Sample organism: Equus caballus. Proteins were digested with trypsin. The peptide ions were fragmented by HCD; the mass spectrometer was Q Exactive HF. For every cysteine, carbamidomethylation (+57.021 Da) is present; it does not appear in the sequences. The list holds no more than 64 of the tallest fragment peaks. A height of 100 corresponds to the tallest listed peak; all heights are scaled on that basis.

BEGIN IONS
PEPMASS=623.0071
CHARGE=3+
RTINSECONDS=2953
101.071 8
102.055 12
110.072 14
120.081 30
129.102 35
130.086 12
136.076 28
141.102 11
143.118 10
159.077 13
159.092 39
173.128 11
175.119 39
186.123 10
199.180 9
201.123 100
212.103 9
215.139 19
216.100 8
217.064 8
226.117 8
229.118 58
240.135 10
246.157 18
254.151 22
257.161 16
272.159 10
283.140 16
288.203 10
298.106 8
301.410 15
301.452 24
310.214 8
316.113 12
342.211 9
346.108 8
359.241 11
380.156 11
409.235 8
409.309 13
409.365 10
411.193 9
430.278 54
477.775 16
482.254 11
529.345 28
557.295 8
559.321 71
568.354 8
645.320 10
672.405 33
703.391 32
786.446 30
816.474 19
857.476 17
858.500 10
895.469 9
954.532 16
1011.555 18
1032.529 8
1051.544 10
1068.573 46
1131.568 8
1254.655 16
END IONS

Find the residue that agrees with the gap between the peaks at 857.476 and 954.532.
Taking the difference yields 97.056, in agreement with proline (P), residue mass 97.053.

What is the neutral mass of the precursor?
Neutral mass: 1865.999 Da; formula: (m/z − 1.00728) × 3.

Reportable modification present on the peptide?
Modifications to report: none.

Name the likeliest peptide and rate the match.
- DLLGTLWGGPANLEAIAR	0.99

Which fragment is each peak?
175.12 y1 +R, 246.16 y2 +A, 359.24 y3 +I, 430.28 y4 +A, 559.32 y5 +E, 672.41 y6 +L, 786.45 y7 +N, 857.48 y8 +A, 954.53 y9 +P, 477.78 y9^2, 1011.56 y10 +G, 1068.57 y11 +G, 1254.66 y12 +W, 229.12 b2 +DL, 342.21 y3-NH3, 1051.54 y11-NH3, 482.25 b5-H2O, 895.47 b9-H2O, 201.12 a2, 159.08 int GT, 212.10 int GGP, 215.14 int TL, 226.12 int GPA, 254.15 int LGT-H2O, 272.16 int LGT, 283.14 int PAN, 102.06 imm E, 159.09 imm W

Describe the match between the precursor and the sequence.
Calc. m/z 623.0073, error -0.3 ppm.

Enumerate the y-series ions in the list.
y1, y2, y3, y4, y5, y6, y7, y8, y9, y10, y11 and y12.

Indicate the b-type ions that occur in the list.
b2.

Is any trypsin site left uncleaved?
The peptide contains none.